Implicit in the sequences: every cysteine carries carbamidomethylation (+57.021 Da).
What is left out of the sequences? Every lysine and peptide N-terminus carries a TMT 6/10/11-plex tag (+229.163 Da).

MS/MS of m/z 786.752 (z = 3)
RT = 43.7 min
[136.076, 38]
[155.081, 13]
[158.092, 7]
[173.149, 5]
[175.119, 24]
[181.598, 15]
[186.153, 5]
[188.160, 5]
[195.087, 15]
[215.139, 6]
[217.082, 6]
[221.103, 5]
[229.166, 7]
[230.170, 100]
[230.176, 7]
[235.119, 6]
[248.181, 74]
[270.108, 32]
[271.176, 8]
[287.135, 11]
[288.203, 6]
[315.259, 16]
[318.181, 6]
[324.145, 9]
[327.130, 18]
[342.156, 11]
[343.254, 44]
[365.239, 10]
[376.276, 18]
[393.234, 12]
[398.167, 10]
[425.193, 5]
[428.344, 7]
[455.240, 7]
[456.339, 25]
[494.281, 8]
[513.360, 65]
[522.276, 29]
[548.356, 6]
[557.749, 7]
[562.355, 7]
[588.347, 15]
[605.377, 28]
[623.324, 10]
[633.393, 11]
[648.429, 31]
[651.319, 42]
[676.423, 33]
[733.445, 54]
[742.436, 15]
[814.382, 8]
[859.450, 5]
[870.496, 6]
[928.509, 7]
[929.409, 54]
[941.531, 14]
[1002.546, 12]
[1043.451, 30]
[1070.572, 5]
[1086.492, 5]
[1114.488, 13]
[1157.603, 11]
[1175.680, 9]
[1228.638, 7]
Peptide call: LLGYGPGDQASEAQHGFLLR (0.99)
Modifications: only the fixed ones
Formula: C103[13C]4H165N28[15N]O31
Calculated mass: 2357.2331 Da
Intensity explained: 59%
Bonds covered: 16 of 19
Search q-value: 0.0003
Source protein: UMP-CMP kinase 2, mitochondrial (Cmpk2, D3ZC63)
Neutral mass: 2357.234 Da
Peak assignments: 175.119 y1+, 288.203 y2+, 548.356 y4+, 605.377 y5+, 742.436 y6+, 870.496 y7+, 941.531 y8+, 1070.572 y9+, 1157.603 y10+, 1228.638 y11+, 343.254 b1+, 456.339 b2+, 513.360 b3+, 676.423 b4+, 733.445 b5+, 1002.546 b8+, 158.092 y1-NH3+, 271.176 y2-NH3+, 588.347 y5-NH3+, 315.259 a1+, 428.344 a2+, 648.429 a4+, 270.108 int PGD, 287.135 int QAS, 318.181 int GFL, 327.130 int GPGD, 342.156 int HGF, 398.167 int PGDQ, 455.240 int HGFL, 136.076 imm(Y), 230.170 intact tag

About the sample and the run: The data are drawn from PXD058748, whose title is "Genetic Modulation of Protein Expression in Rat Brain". The biological source of the sample is Rattus norvegicus. Recorded for this sample: material: whole brain. Protease used: trypsin. Fragmentation was carried out by HCD, with Orbitrap Fusion as the instrument.